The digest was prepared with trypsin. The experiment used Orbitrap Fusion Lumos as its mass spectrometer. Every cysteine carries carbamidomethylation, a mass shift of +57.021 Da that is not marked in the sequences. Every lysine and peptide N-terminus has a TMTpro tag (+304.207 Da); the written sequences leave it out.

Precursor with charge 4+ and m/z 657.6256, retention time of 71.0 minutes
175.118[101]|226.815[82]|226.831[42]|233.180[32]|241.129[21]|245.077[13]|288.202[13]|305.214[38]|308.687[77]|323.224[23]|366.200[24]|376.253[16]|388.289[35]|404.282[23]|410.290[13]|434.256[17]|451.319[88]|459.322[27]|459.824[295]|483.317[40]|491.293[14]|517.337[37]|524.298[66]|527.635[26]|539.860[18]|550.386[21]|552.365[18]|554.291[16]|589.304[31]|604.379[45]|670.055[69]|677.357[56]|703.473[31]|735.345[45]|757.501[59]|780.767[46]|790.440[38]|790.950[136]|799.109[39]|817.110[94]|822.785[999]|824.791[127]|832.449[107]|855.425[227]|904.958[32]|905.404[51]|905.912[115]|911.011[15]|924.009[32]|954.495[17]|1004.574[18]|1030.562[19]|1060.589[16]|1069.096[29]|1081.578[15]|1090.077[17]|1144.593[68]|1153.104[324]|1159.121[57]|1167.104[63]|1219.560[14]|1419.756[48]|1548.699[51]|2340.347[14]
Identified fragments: y1 175.118; y2 288.202; y4++ 410.290; y5++ 459.824; y6++ 517.337; y11++ 790.950; y11+++ 527.635; y15++ 1004.574; y15+++ 670.055; y16++ 1069.096; b1 491.293; b3 677.357; b4 790.440; b6++ 524.298; b12++ 855.425; b13++ 904.958; b14++ 954.495; b15+++ 780.767; y3-NH3 703.473; y13-NH3++ 911.011; y16-NH3++ 1060.589; b6-NH3 1030.562; cleaved tag 305.214
Matches:
- WEGITRPYSAEDVVKLR (0.99)
Modifications: only the fixed ones; Formula: C107[13C]14H193N27[15N]4O33; Error: +0.2 ppm; Share of listed intensity explained: 31%; Cleavages seen: 11 of 16; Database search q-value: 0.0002; Precursor neutral mass: 2626.473 Da; Order not fixed by the main ion series: T5-R6, P7-E11